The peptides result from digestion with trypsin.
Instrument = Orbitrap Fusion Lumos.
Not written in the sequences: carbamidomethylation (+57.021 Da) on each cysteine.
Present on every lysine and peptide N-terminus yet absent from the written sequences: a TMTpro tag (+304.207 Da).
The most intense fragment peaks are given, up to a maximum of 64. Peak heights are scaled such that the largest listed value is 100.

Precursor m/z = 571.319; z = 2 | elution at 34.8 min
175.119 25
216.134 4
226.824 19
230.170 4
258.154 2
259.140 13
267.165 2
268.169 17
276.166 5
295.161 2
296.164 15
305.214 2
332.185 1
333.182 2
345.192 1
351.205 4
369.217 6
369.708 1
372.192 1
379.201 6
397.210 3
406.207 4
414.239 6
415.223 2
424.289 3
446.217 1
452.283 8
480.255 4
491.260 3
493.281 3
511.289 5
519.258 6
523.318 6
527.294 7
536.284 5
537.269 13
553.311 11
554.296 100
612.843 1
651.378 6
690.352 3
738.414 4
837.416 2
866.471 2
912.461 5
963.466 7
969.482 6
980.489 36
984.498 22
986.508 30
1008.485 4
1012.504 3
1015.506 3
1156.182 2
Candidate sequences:
1. FAQSQTR (prob. 0.99)
Mods: only the fixed ones
Calculated mass: 1140.6212 Da
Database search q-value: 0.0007
Order not fixed by the main ion series: none
Ions assigned: 175.119 y1, 258.154 y2-H2O, 259.140 y2-NH3, 276.166 y2, 305.214 tag ion, 424.289 a1, 452.283 b1, 491.260 y4, 523.318 b2, 651.378 b3, 690.352 y6, 738.414 b4, 866.471 b5